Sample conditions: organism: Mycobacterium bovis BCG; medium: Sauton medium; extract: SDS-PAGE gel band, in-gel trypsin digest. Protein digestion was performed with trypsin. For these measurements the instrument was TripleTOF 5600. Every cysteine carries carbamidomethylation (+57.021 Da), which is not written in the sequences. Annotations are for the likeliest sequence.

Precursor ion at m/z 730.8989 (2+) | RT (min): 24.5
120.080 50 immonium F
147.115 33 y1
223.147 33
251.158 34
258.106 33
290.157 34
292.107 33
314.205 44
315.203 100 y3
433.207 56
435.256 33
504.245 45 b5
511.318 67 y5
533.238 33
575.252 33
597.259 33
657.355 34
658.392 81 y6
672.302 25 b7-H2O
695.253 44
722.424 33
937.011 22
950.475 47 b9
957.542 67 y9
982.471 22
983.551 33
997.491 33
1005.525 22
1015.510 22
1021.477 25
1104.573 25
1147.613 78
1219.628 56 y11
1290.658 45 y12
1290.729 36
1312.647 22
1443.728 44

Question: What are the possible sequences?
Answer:
- VAADFADLFPVPAK [0.90]

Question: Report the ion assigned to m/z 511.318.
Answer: Ion y5 is the peak at m/z 511.318: the last 5 residues (PVPAK), charge 1+.